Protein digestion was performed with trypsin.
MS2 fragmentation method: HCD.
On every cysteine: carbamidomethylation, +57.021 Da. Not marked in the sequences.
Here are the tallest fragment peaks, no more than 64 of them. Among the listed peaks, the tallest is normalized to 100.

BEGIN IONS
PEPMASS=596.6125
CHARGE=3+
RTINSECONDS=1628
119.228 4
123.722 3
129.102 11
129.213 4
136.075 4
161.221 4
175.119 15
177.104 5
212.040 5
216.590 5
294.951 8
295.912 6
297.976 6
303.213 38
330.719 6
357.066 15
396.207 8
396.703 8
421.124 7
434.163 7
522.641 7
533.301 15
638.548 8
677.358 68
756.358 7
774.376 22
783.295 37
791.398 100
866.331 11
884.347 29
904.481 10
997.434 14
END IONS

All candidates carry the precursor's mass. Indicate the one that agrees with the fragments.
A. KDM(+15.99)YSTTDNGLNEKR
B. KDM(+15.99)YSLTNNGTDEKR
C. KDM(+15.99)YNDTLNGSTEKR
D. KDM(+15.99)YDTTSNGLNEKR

C, that is, KDM(+15.99)YNDTLNGSTEKR. Matched fragment ions of the b and y series: 2 for A, 2 for B, 10 for C and 2 for D.

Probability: 99%
Labelled peaks:
136.075  imm Y
175.119  y1
303.213  y2
396.207  y7++
434.163  b7-NH3++
533.301  y4
677.358  y6
774.376  y7-NH3
783.295  b6
791.398  y7
866.331  b7-H2O
884.347  b7
904.481  y8
997.434  b8